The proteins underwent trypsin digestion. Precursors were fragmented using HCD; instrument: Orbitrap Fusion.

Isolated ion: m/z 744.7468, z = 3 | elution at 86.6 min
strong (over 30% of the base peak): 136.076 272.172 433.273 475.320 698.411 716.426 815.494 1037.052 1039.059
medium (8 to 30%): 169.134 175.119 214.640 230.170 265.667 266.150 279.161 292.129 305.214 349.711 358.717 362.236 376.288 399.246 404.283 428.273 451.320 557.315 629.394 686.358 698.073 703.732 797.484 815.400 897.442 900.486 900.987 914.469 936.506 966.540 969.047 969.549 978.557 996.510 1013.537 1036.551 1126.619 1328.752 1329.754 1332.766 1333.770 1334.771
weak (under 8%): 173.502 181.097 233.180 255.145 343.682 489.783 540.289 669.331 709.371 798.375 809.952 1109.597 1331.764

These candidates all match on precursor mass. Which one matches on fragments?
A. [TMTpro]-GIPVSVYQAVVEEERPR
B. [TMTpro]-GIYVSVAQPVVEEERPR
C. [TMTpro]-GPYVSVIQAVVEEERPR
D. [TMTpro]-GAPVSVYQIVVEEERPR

D; [TMTpro]-GAPVSVYQIVVEEERPR. Totals of matched b and y ions: 13 for A, 13 for B, 12 for C and 20 for D.

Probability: 99%
Fragment annotation: Imm-Y (136.076) | y1 (175.119) | y3^2+ (214.640) | y2-17 (255.145) | y2 (272.172) | y4^2+ (279.161) | int. YQ (292.129) | whole tag (305.214) | y5^2+ (343.682) | b1 (362.236) | y3 (428.273) | b2 (433.273) | y4-17 (540.289) | y4 (557.315) | b4 (629.394) | y5-17 (669.331) | y5 (686.358) | b5-18 (698.411) | y11^2+ (709.371) | b5 (716.426) | b6-18 (797.484) | y6-17 (798.375) | y6 (815.400) | b6 (815.494) | y7-17 (897.442) | y15^2+ (900.486) | y15^2+ iso1 (900.987) | y7 (914.469) | b7 (978.557) | y8-17 (996.510) | y8 (1013.537) | y9-17 (1109.597) | y9 (1126.619)